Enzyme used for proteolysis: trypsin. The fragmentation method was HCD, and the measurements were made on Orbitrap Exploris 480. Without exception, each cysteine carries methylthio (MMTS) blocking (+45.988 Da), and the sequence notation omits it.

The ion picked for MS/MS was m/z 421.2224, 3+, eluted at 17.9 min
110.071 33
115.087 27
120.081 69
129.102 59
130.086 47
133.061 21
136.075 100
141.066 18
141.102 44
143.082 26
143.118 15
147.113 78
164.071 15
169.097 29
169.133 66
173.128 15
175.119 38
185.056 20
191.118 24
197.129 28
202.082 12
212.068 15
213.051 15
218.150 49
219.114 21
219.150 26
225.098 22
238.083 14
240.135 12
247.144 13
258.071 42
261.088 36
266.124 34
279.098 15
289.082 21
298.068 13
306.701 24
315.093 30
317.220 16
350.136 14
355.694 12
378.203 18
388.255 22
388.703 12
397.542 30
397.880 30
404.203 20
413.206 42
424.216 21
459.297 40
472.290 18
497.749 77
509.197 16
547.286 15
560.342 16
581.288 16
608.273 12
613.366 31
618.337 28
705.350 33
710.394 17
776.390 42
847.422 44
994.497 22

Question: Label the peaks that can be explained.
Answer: 147.113 -> y1; 705.350 -> y6; 776.390 -> y7; 388.703 -> y7(2+); 847.422 -> y8; 424.216 -> y8(2+); 994.497 -> y9; 497.749 -> y9(2+); 547.286 -> y10(2+); 397.542 -> y11(3+); 169.097 -> b2; 129.102 -> y1-H2O; 130.086 -> y1-NH3; 141.102 -> a2; 120.081 -> imm(F); 397.880 -> y11(3+) iso1

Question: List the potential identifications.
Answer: APVFAAGDRTEK - very high, 99%